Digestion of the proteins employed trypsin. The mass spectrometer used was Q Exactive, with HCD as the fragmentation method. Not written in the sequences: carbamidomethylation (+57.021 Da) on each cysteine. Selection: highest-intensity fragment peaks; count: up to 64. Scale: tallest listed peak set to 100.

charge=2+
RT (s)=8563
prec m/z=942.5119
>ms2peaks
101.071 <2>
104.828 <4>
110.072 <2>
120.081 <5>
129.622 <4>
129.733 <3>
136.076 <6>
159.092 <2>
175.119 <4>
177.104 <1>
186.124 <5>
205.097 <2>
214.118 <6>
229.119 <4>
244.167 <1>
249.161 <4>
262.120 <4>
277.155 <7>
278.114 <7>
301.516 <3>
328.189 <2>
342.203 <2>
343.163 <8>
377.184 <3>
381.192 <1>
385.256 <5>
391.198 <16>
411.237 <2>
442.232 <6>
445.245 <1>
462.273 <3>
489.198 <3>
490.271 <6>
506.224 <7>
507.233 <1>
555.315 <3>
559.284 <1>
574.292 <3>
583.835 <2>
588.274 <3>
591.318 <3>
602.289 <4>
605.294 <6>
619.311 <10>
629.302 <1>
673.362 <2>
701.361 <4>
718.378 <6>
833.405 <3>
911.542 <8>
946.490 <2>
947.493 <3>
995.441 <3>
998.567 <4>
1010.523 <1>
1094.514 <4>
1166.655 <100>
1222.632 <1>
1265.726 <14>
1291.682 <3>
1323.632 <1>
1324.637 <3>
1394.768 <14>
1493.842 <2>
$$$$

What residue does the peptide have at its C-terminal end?
The residue is arginine (R).

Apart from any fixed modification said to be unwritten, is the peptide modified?
None to report.

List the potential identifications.
1. IYNVEVPASPQTSLPLR (confidence 99%)

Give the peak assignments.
{"1166.655": "y11", "391.198": "b3", "1394.768": "y13", "1265.726": "y12", "619.311": "b5", "911.542": "y8", "343.163": "int(NVE)", "278.114": "int(YN)", "277.155": "b2", "506.224": "int(YNVE)", "214.118": "int(NV)", "490.271": "b4", "718.378": "b6", "136.076": "immonium Y", "442.232": "int(NVEV)", "385.256": "y3", "186.124": "int(NV-CO)", "249.161": "a2", "701.361": "b6-NH3", "602.289": "b5-NH3", "175.119": "y1", "229.119": "int(VE)", "998.567": "y9", "377.184": "int(YNV)", "462.273": "a4", "591.318": "a5", "583.835": "y11(2+)", "101.071": "immonium Q", "1493.842": "y14", "328.189": "int(VEV)"}

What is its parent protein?
Phosphatidylinositol glycan anchor biosynthesis class S (PIGS, A0A8V1AGL5, Gallus gallus), residues 375 to 391.

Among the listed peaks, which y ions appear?
y1, y3, y8, y9, y11, y12, y13 and y14.